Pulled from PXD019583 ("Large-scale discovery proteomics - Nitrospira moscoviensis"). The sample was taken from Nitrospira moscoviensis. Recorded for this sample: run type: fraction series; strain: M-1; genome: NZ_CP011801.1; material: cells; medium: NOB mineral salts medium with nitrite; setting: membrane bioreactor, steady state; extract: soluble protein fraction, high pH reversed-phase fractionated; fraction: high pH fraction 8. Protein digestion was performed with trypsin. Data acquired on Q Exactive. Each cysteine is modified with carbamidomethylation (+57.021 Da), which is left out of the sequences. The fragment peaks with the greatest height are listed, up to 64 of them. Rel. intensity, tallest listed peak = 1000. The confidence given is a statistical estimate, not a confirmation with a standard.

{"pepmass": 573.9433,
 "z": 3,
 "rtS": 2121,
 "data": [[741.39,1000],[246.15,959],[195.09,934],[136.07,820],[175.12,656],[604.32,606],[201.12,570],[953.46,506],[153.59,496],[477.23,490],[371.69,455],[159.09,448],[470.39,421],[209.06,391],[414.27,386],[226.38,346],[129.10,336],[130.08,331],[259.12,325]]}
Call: HGIDLSGSPDHMQAVR
Conf.: strong, 90%
Modified residues: none | Formula: C71H114N24O24S | Calculated monoisotopic mass: 1718.8159 Da | Precursor error: -4.5 ppm | Matched intensity: 36% | Protein: Chaperone protein DnaK (dnaK, A0A0K2GIK4) | Taxon: Nitrospira moscoviensis | Measured neutral mass: 1718.808 Da
Fragment annotation:
b2: 195.09
y1: 175.12
y5: 604.32
int(LS): 201.12
y8: 953.46
y8++: 477.23